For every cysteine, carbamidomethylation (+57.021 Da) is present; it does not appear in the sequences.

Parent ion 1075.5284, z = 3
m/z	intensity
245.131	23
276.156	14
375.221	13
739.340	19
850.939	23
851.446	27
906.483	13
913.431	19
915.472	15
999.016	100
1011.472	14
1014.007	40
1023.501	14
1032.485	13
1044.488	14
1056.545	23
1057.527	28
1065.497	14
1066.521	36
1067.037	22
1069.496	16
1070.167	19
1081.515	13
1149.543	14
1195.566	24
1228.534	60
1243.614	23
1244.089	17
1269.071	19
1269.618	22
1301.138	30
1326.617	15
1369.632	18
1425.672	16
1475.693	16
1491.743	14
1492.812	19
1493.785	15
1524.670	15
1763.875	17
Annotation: 245.13 [b2+] | 276.16 [y2+] | 375.22 [y3+] | 739.34 [b6+] | 850.94 [y15++] | 851.45 [y15++ isotope] | 906.48 [y8+] | 999.02 [y18++] | 1056.55 [y19++] | 1195.57 [b21++] | 1228.53 [b10+] | 1243.61 [y22++] | 1269.07 [b22++] | 1301.14 [y23++] | 1369.63 [y24++] | 1425.67 [b25++] | 1524.67 [b13+]
What it could be:
  MLIEHDSTWDPAQPPRDLTDAFLAEVEK | 0.90
Elemental formula: C143H218N36O47S; Mass error: +4.3 ppm; Share of listed intensity explained: 52%; Bonds covered: 12 of 27; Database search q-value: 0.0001; Source protein: Cytochrome P450 (Cyp2d26, A0A0R4IZY2); Species: Mus musculus; Neutral mass: 3223.563 Da; Stretches of unproven order: M1-L2, I3-E4, S7-W9, P11-Q13, P14-D20, L23-E25, E27-K28

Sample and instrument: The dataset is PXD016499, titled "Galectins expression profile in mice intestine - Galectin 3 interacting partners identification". Sample origin: Mus musculus. Sample conditions: strain: C57BL/6; material: jejunum enterocytes. The peptides come from proteins digested with trypsin. Fragment ions were generated by HCD.